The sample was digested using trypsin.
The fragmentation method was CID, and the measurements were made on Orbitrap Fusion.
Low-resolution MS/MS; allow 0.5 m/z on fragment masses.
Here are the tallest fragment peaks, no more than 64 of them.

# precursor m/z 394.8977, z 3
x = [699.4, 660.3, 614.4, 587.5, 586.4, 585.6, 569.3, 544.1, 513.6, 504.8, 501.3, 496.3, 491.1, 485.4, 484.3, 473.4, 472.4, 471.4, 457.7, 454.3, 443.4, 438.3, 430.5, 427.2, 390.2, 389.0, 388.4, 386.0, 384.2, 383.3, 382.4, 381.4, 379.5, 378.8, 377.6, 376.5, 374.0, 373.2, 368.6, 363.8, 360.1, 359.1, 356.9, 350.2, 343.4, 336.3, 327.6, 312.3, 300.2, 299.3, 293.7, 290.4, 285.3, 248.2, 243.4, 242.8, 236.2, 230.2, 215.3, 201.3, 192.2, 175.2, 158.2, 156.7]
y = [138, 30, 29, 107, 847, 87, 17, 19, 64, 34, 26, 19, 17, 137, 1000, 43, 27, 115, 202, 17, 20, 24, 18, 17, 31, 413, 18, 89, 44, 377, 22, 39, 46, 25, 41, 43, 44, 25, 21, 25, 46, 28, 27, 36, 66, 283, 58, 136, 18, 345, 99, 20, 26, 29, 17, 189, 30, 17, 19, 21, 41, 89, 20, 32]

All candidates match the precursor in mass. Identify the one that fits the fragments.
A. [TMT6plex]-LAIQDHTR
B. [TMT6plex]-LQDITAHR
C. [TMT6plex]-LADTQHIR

It's B: [TMT6plex]-LQDITAHR. Matched ions (b and y): 4 for A, 14 for B and 4 for C.

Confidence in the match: 99%
Peak labels: 175.2 [y1] | 242.8 [y4^2] | 293.7 [b3^2] | 299.3 [y5^2] | 312.3 [y2] | 343.4 [b1] | 350.2 [b4^2] | 356.9 [y6^2] | 383.3 [y3] | 384.2 [y3 iso1] | 389.0 [precursor-H2O^3] | 471.4 [b2] | 472.4 [b2 iso1] | 484.3 [y4] | 485.4 [y4 iso1] | 504.8 [b7^2] | 586.4 [b3] | 587.5 [b3 iso1] | 699.4 [b4]